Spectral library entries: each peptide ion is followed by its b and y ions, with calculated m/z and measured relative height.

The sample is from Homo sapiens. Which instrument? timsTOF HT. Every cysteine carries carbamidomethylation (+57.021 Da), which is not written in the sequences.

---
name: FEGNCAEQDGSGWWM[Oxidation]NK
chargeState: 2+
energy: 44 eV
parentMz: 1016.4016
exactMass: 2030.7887
mz_array: [261.156,277.118,408.191,448.183,594.270,608.213,679.250,780.350,808.293,837.371,924.403,936.352,981.425,1051.379,1096.452,1108.400,1195.432,1224.510,1252.453,1353.553,1424.590,1438.533,1584.621,1624.612]
intensity_array: [0.368,0.419,0.621,0.598,0.753,1.000,0.558,0.477,0.385,0.759,0.471,0.253,0.592,0.414,0.684,0.241,0.149,0.270,0.224,0.517,0.201,0.310,0.356,0.241]
ion: ["y2+","b2+","y3+","b4+","y4+","b5+","b6+","y5+","b7+","y6+","y7+","b8+","y8+","b9+","y9+","b10+","b11+","y10+","b12+","y11+","y12+","b13+","y13+","b14+"]

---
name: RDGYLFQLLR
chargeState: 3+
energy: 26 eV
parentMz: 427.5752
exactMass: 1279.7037
mz_array: [329.157,401.287,492.220,529.346,605.304,676.414,880.431]
intensity_array: [0.723,0.322,1.000,0.723,0.554,0.428,0.384]
ion: ["b3+","y3+","b4+","y4+","b5+","y5+","b7+"]

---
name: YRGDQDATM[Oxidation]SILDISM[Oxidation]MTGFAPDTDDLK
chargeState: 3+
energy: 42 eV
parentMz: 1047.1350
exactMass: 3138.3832
mz_array: [571.233,591.298,735.306,741.830,798.372,803.378,841.888,874.415,1078.505,1169.013,1383.091]
intensity_array: [1.000,0.500,0.477,0.591,0.557,0.614,0.682,0.545,0.852,0.500,0.545]
ion: ["b10++","y5+","b6+","b13++","b14++","y7+","b15++","y8+","y10+","b21++","b25++"]

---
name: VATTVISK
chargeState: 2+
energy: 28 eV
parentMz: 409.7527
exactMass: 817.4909
mz_array: [234.145,347.229,373.208,446.297,547.345,648.393,719.430]
intensity_array: [0.990,0.639,0.412,1.000,0.412,0.443,0.402]
ion: ["y2+","y3+","b4+","y4+","y5+","y6+","y7+"]

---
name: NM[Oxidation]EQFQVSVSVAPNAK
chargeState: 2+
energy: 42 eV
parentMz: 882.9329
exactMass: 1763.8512
mz_array: [262.086,332.193,391.128,429.246,500.283,519.187,599.351,666.255,686.383,785.452,794.314,872.484,893.382,971.552,980.414,1099.611,1246.679,1374.738,1503.780]
intensity_array: [0.323,0.434,0.456,0.478,0.890,0.456,0.338,0.382,1.000,0.721,0.346,0.419,0.662,0.331,0.257,0.235,0.338,0.213,0.235]
ion: ["b2+","y3+","b3+","y4+","y5+","b4+","y6+","b5+","y7+","y8+","b6+","y9+","b7+","y10+","b8+","y11+","y12+","y13+","y14+"]

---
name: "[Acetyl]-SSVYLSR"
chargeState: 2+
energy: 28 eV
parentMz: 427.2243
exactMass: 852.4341
mz_array: [217.082,262.151,375.235,479.214,538.298,637.367]
intensity_array: [0.188,0.182,1.000,0.376,0.329,0.218]
ion: ["b2+","y2+","y3+","b4+","y4+","y5+"]

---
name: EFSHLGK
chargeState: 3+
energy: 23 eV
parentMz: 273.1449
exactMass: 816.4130
mz_array: [204.134,227.642,271.158,317.218,336.161,454.277,541.309]
intensity_array: [0.252,0.716,1.000,0.622,0.716,0.394,0.480]
ion: ["y2+","y4++","y5++","y3+","b6++","y4+","y5+"]

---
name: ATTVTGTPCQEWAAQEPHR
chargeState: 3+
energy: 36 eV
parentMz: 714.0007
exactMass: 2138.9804
mz_array: [373.208,404.707,409.231,474.256,538.273,562.268,666.332,706.312,737.369,754.839,805.362,808.406,833.873,884.397,933.931,994.485,1123.528,1251.587]
intensity_array: [0.388,0.628,0.876,0.582,1.000,0.388,0.550,0.566,0.264,0.558,0.287,0.628,0.721,0.628,0.388,0.264,0.256,0.341]
ion: ["b4+","y7++","y3+","b5+","y4+","y9++","y5+","y11++","y6+","y12++","y13++","y7+","y14++","y15++","y16++","y8+","y9+","y10+"]

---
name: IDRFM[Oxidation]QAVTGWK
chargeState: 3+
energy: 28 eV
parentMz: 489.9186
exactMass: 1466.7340
mz_array: [340.165,390.214,404.195,491.261,532.288,590.330,620.319,661.322,661.367,677.832,679.323,789.425,807.382,878.419,1083.529]
intensity_array: [0.519,0.398,0.549,0.631,0.414,1.000,0.391,0.451,0.421,0.519,0.827,0.331,0.451,0.226,0.218]
ion: ["b5++","y3+","b6++","y4+","b4+","y5+","y10++","b11++","y6+","y11++","b5+","y7+","b6+","b7+","y9+"]

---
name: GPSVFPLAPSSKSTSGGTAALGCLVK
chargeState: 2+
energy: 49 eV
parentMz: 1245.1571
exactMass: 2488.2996
mz_array: [576.317,585.303,689.401,698.387,769.424,1040.541,1046.566,1321.678]
intensity_array: [0.821,1.000,0.687,1.000,0.806,0.612,0.836,0.716]
ion: ["y5+","b6+","y6+","b7+","b8+","b11+","y11+","y14+"]

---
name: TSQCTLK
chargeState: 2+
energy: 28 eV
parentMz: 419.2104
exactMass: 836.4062
mz_array: [260.197,361.245,477.176,521.275,649.334,736.366]
intensity_array: [0.264,0.558,0.282,0.693,0.294,1.000]
ion: ["y2+","y3+","b4+","y4+","y5+","y6+"]

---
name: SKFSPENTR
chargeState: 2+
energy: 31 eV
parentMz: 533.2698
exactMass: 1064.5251
mz_array: [363.203,390.210,519.252,616.305,703.337,850.405]
intensity_array: [0.358,0.279,0.249,0.353,0.607,1.000]
ion: ["b3+","y3+","y4+","y5+","y6+","y7+"]

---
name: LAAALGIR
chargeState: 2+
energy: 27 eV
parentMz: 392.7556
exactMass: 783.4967
mz_array: [256.166,288.203,327.203,345.224,458.309,529.346,600.383,671.420]
intensity_array: [0.309,0.718,0.300,0.664,0.518,0.563,1.000,0.391]
ion: ["b3+","y2+","b4+","y3+","y4+","y5+","y6+","y7+"]